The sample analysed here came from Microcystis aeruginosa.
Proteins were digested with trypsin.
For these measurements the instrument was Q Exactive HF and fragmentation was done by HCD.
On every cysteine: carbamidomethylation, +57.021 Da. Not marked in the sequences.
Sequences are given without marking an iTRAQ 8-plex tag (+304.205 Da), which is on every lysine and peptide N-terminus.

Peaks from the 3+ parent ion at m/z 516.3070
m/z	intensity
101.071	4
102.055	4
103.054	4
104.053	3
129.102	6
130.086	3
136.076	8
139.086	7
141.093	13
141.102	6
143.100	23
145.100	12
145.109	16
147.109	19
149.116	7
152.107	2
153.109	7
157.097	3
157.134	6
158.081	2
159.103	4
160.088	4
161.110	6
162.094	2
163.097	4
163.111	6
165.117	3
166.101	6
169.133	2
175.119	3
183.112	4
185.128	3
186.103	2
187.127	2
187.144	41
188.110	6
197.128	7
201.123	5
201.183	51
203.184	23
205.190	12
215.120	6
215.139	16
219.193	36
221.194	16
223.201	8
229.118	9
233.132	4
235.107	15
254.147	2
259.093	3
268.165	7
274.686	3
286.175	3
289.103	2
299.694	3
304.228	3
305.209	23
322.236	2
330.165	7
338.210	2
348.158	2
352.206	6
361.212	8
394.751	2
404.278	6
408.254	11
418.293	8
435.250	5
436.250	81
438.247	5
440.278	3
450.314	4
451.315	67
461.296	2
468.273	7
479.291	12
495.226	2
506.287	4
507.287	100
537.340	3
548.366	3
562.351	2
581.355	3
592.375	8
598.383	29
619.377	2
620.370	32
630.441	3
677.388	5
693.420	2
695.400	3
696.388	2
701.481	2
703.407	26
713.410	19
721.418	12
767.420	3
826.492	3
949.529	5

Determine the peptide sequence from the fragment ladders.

The precursor m/z of 516.3070 at charge 3+ translates to a neutral mass of 1545.899 Da.

y ions in order from the C-terminus, measured from water plus a proton (19.018):
y1 451.315: +432.297 = K(+304.21)
y2 598.383: +147.068 = F
y3 713.410: +115.027 = D
y4 826.492: +113.082 = L/I
Delta (MH+ - last y): 720.41 = a gap that this step does not resolve

For the b series, read from the N-terminus and start from a proton (1.007):
b1 436.250: +435.243 = M with the terminal +304.21
b2 507.287: +71.037 = A
b3 620.370: +113.083 = L/I
b4 721.418: +101.048 = T
b6 949.529: +228.111 = a gap consistent with D + L/I, or E + V, or M + P
Interval from the last b ion to the full peptide (MH+ less H2O): 579.37 = a gap consistent with F + K(+304.21)

This spectrum was matched to MAITLDFK, which has a computed mass of 1545.905 Da. Telling L from I takes more than these masses.

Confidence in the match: confident
Annotated peaks:
y1: 451.32
y2: 598.38
y2++: 299.69
y3: 713.41
y4: 826.49
b1: 436.25
b2: 507.29
b3: 620.37
b4: 721.42
b6: 949.53
y2-NH3: 581.36
y3-H2O: 695.40
y3-NH3: 696.39
b4-H2O: 703.41
a1: 408.25
a2: 479.29
a3: 592.38
a4: 693.42
AI-CO internal: 157.13
AI internal: 185.13
IT-CO internal: 187.14
IT-H2O internal: 197.13
LD-CO internal: 201.12
IT internal: 215.14
LD internal: 229.12
AIT-H2O internal: 268.17
AIT internal: 286.18
TLD internal: 330.17
imm M: 104.05
whole tag: 305.21